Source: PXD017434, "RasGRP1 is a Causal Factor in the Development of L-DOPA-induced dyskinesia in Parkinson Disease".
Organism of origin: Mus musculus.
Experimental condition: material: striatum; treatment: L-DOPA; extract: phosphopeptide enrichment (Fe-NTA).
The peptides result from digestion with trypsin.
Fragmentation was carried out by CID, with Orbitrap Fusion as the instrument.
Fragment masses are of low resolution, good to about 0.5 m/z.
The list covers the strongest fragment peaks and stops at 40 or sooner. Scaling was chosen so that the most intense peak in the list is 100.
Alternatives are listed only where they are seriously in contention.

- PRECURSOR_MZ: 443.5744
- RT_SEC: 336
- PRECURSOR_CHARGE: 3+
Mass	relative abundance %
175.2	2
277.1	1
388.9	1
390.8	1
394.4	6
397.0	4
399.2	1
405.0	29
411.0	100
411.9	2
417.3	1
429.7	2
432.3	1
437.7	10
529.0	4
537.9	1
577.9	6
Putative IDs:
1) (+42.01)-SPRPALLS(+79.97)LPR | favoured
2) (+42.01)-S(+79.97)PRPALLSLPR | outside chance
These differ only in where the modification sits.
Observed mass: 1327.701 Da
Assigned peaks for the leading candidate:
- 577.9: b10(2+)
- 529.0: b10-H3PO4(2+)
- 411.0: precursor-H3PO4(3+)
- 437.7: precursor-H2O(3+)